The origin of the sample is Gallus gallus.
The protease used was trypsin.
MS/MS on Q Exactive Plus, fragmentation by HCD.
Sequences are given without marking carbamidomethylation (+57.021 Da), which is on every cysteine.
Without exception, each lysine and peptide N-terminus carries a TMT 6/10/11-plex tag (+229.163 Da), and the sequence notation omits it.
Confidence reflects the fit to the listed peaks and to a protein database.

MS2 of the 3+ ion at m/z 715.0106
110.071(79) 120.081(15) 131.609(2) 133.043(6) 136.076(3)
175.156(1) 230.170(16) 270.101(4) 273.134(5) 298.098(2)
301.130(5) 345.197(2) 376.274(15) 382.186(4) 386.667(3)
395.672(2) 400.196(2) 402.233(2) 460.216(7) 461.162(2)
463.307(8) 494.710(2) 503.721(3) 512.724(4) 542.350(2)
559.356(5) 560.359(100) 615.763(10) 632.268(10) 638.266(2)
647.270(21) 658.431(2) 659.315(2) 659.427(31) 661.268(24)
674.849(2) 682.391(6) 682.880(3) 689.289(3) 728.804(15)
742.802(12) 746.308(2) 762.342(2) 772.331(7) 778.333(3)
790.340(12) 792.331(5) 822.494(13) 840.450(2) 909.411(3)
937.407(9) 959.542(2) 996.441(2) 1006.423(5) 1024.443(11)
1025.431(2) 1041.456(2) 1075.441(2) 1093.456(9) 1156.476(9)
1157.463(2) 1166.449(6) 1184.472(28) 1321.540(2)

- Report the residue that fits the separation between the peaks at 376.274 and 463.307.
  It works out to 87.033, which fits serine (S) (residue mass 87.032).

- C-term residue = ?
  The residue is lysine (K).

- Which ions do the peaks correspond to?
  110.071 imm. H, 120.081 imm. F, 133.043 imm. C(cam), 136.076 imm. Y, 230.170 intact tag, 270.101 internal-CH-CO, 273.134 internal-HY-CO, 298.098 internal-CH, 301.130 internal-HY, 345.197 b1, 376.274 y1, 400.196 internal-HYV, 460.216 b2, 461.162 internal-CHY, 463.307 y2, 542.350 y3-H2O, 560.359 y3, 632.268 b4, 659.427 y4, 661.268 b10++, 689.289 b5, 742.802 b11++, 762.342 a6, 772.331 b6-H2O, 790.340 b6, 792.331 b12++, 822.494 y5, 909.411 a7, 937.407 b7, 959.542 y6, 996.441 a8, 1006.423 b8-H2O, 1024.443 b8, 1156.476 a9, 1166.449 b9-H2O, 1184.472 b9, 1321.540 b10

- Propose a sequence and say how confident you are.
  DN[Deamidated]GDGTFSCHYVPSK, confident, 98%

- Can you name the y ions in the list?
  y1, y2, y3, y4, y5 and y6.

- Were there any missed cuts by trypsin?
  Count: 0.

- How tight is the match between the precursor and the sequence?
  Calculated m/z: 715.0104; error: +0.3 ppm.

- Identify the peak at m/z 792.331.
  m/z 792.331 = b12++; the first 12 residues (DNGDGTFSCHYV), charge 2+.